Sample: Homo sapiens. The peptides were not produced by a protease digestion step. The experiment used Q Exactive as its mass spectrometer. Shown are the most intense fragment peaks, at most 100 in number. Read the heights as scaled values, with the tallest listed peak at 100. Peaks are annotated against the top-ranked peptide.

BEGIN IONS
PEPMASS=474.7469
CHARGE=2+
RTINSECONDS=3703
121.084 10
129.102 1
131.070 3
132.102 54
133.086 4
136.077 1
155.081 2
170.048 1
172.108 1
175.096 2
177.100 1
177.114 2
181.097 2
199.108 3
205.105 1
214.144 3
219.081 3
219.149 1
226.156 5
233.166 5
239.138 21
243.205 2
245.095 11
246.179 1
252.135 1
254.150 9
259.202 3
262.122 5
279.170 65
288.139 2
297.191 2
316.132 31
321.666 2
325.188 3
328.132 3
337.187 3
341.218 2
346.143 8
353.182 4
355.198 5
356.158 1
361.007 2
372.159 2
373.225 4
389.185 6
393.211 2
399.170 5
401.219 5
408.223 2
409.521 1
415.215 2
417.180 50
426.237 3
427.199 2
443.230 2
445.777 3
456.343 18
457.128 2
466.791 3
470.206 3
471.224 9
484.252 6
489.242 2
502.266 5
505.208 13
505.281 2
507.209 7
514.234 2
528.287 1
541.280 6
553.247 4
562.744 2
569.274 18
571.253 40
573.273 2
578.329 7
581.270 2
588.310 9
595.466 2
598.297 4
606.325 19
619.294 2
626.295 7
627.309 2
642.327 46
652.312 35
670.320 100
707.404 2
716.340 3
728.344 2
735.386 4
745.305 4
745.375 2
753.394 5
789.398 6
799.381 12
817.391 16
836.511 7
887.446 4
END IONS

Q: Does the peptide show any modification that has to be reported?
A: Yes. What should be reported: oxidation on M3.

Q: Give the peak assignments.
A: 670.32 = b7+, 279.17 = y2+, 132.10 = y1+, 417.18 = b4+, 642.33 = a7+, 571.25 = b6+, 652.31 = b7-H2O+, 316.13 = internal PM[Oxidation]A, 606.33 = b7-CH4SO+, 569.27 = internal PM[Oxidation]APGV, 817.39 = b8+, 799.38 = b8-H2O+, 245.10 = internal PM[Oxidation], 254.15 = internal PGV, 346.14 = b3+, 789.40 = a8+, 389.19 = a4+, 401.22 = internal PGVF, 399.17 = b4-H2O+, 753.39 = b8-CH4SO+, 553.25 = b6-H2O+, 353.18 = b4-CH4SO+, 470.21 = internal PM[Oxidation]APG, 325.19 = internal APGV, 328.13 = b3-H2O+, 199.11 = b2+, 219.08 = internal M[Oxidation]A, 155.08 = internal PG, 514.23 = b5+, 181.10 = b2-H2O+

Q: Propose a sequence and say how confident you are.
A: TPM[Oxidation]APGVFL, high

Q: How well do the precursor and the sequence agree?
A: The theoretical m/z is 474.7466, which gives an error of +0.6 ppm.

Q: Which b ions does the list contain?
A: b2, b3, b4, b5, b6, b7 and b8.

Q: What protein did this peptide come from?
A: Histone lysine demethylase PHF8 (PHF8, Q9UPP1), residues 1007 to 1015.

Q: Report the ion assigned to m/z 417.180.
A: m/z: 417.180 | Ion: b4+ | Description: the first 4 residues (TPMA), charge 1+